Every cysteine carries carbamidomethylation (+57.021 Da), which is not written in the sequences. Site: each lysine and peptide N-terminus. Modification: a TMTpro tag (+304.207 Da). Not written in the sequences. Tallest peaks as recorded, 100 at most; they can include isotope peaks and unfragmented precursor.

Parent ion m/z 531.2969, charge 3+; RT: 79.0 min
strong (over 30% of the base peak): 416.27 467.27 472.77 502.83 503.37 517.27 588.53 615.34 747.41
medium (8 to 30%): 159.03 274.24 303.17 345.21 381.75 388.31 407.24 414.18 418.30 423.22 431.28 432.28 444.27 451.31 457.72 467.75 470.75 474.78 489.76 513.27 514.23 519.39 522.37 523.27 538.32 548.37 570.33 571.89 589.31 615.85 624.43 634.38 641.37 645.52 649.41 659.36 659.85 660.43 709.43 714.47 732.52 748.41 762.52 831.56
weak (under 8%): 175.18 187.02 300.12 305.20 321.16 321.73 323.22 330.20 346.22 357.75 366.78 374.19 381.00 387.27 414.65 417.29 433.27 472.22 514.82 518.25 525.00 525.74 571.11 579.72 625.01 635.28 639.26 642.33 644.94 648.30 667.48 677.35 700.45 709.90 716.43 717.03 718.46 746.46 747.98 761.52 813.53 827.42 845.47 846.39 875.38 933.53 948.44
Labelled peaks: [(175.18, "y1"), (274.24, "y2"), (345.21, "y3"), (416.27, "y4"), (517.27, "y5"), (659.36, "y7"), (845.47, "y8"), (423.22, "y8++"), (634.38, "b3"), (747.41, "b4"), (933.53, "b5"), (467.27, "b5++"), (502.83, "b6++"), (538.32, "b7++"), (624.43, "b9++"), (659.85, "b10++"), (709.43, "b11++"), (641.37, "y7-H2O"), (827.42, "y8-H2O"), (615.34, "b9-H2O++"), (588.53, "y6 or b8++"), (159.03, "immonium W"), (417.29, "y4 iso1"), (518.25, "y5 iso1"), (635.28, "b3 iso1"), (846.39, "y8 iso1")]
Candidates, best first:
* EAELWAATAAVR (high)
PTMs: only the fixed ones | Chemical formula: C65[13C]7H115N17[15N]2O21 | Monoisotopic mass: 1590.8690 Da | Mass error: -0.1 ppm | Explained intensity: 46% | Bond coverage: 9 of 11 | Observed mass: 1590.869 Da

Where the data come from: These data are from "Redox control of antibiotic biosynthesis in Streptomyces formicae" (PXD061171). Organism(s): Streptomyces formicae. The sample: material: whole-cell biomass; medium: SFM agar; time: 5 days growth. Protease for the digest: trypsin. MS2 spectra: CID, acquired on Orbitrap Eclipse. Fragment masses are of low resolution, good to about 0.5 m/z.